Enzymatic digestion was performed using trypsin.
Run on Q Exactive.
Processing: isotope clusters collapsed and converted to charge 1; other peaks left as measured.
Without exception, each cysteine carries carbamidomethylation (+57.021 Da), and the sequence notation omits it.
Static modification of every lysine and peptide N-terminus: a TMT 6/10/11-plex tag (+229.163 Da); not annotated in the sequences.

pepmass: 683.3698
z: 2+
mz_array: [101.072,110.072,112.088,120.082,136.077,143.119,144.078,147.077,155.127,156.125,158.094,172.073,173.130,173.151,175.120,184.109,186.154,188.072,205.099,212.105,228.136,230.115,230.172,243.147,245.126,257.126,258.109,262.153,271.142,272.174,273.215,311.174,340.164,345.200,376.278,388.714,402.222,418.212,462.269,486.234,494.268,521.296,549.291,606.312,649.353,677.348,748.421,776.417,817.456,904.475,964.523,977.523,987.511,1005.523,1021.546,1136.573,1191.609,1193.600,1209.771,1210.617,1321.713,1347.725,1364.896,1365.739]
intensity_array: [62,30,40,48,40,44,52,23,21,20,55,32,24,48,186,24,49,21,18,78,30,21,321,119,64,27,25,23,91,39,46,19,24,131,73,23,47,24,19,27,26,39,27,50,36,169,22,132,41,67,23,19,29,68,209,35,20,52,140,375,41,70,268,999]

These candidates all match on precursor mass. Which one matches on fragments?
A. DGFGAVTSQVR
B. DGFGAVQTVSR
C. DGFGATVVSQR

DGFGAVQTVSR, option B. Ion types: b and y; matched: 11 for A, 14 for B and 10 for C.

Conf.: 99%
Interpreted peaks: 101.07: imm(Q) | 112.09: imm(R-NH3) | 120.08: imm(F) | 158.09: y1-NH3 | 175.12: y1 | 228.14: int GAV | 230.17: tag ion | 245.13: y2-NH3 | 262.15: y2 | 345.20: b1 | 402.22: b2 | 462.27: y4 | 521.30: a3 | 549.29: b3 | 606.31: b4 | 649.35: a5 | 677.35: b5 | 748.42: a6 | 776.42: b6 | 817.46: y8 | 904.48: b7 | 964.52: y9 | 977.52: a8 | 987.51: b8-H2O | 1005.52: b8 | 1021.55: y10 | 1365.74: precursor